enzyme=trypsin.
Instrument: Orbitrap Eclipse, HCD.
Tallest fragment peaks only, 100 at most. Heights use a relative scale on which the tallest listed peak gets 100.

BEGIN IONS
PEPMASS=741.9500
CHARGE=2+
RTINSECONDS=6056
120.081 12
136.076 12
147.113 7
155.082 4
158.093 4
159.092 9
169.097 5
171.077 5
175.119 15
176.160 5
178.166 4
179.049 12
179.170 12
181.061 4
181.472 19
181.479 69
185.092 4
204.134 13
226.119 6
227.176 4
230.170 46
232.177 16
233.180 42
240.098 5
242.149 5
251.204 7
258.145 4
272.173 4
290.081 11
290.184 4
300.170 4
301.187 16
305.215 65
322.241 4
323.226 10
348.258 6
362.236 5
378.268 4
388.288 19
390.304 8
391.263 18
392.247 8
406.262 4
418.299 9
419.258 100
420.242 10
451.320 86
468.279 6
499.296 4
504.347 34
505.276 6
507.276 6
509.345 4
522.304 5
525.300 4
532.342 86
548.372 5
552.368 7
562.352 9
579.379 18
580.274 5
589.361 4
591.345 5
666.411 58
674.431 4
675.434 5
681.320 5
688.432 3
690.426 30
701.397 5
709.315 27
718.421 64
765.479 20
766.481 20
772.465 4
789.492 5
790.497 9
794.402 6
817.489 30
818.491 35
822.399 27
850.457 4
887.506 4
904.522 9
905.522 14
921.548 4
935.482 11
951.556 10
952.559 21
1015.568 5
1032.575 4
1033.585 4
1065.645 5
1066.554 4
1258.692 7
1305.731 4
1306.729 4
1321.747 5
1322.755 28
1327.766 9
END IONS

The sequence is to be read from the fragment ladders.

Since the precursor at m/z 741.9500 has charge 2+, its neutral mass is 1481.885 Da.

Here is the y series, read from the C-terminus and starting from water plus a proton (19.018):
y1 451.320: +432.302 = K(+304.21)
y2 579.379: +128.059 = Q
y3 666.411: +87.032 = S
y4 765.479: +99.068 = V
y5 951.556: +186.077 = W
Interval from the last y ion to the full peptide (MH+): 531.34 = a gap, perhaps A + R, or L/I + N, or Q + V, after taking off the terminal +304.21

In the b series, reading runs from the N-terminus and begins at a proton (1.007):
b1 419.258: +418.251 = N with the terminal +304.21
b2 532.342: +113.084 = L/I
b3 718.421: +186.079 = W
b4 817.489: +99.068 = V
b5 904.522: +87.033 = S
b6 1032.575: +128.053 = Q
(MH+ - H2O) less the final b ion: 432.31 = K(+304.21)

The match is the peptide (tmtpro)-NLWVSQK(tmtpro). Its calculated mass is 1481.885 Da. The mass differences alone cannot distinguish L from I.

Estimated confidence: very high, 99%
Peak assignments:
  451.320 y1
  579.379 y2
  666.411 y3
  765.479 y4
  951.556 y5
  419.258 b1
  532.342 b2
  718.421 b3
  817.489 b4
  904.522 b5
  1032.575 b6
  562.352 y2-NH3
  701.397 b3-NH3
  391.263 a1
  504.347 a2
  690.426 a3
  789.492 a4
  300.170 internal-LW
  159.092 Imm-W
  305.215 cleaved tag
  1033.585 b6 M+1